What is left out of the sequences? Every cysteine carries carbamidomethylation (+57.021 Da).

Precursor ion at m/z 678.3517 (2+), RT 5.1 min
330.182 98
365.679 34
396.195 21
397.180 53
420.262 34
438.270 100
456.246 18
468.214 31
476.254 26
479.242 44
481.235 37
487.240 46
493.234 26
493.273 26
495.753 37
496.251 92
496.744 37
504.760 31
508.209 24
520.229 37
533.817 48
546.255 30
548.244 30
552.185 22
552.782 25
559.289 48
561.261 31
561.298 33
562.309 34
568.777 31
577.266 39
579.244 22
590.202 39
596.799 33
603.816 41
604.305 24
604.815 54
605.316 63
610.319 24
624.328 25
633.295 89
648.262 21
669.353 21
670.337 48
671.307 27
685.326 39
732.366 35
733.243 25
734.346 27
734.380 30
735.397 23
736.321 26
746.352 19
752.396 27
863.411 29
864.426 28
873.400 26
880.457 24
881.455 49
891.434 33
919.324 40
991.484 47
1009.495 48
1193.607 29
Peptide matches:
1. FSLQQQADKYK [0.99]
Modifications: none
Molecular formula: C61H94N16O19
Intensity explained: 36%
Bonds covered: 7 of 10
Organism: Acetivibrio thermocellus
Observed mass: 1354.689 Da
Fragment assignments: y3 at 438.270; y5 at 624.328; y6 at 752.396; y7 at 880.457; y8++ at 504.760; y9++ at 561.298; y10++ at 604.815; b4 at 476.254; b5 at 604.305; b6 at 732.366; y3-H2O at 420.262; y6-H2O at 734.380; y7-NH3 at 863.411; y8-NH3 at 991.484; y8-H2O++ at 495.753; y8-NH3++ at 496.251; y9-NH3++ at 552.782; b3-H2O at 330.182; precursor-H2O++ at 669.353; y10++ 13C at 605.316

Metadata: Origin (species): Acetivibrio thermocellus DSM 2360. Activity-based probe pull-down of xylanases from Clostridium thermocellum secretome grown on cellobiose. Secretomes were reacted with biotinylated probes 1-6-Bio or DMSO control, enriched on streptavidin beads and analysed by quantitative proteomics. Sample conditions: strain: DSM 2360; material: secretome; medium: MTC medium with cellobiose. Digestion: trypsin. The spectra were recorded on timsTOF HT.